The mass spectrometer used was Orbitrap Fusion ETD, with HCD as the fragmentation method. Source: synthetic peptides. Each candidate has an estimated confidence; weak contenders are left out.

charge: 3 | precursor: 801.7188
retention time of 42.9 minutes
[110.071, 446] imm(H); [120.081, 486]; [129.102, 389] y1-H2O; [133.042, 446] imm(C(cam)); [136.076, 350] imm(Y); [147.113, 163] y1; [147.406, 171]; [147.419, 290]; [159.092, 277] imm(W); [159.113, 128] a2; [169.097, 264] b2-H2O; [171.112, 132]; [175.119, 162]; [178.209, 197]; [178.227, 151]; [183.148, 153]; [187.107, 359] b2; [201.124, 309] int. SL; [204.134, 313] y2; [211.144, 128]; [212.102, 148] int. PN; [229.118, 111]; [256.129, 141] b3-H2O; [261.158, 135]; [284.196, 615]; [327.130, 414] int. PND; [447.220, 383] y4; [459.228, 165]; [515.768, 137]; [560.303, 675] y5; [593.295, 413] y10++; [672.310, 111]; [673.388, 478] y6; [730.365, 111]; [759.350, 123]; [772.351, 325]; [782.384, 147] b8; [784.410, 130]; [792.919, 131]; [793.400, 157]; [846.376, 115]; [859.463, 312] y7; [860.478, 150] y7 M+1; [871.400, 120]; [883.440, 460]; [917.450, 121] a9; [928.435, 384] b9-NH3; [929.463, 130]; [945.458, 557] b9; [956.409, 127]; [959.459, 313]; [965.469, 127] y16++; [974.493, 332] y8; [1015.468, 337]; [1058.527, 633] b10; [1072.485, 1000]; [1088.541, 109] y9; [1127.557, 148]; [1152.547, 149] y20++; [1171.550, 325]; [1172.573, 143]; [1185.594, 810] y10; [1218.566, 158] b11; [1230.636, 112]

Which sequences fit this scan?
VSSLSGHNYLC[+57.0215]PNDWLLNEGK
How sure: firm

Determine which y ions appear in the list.
y1, y2, y4, y5, y6, y7, y8, y9, y10, y16 and y20.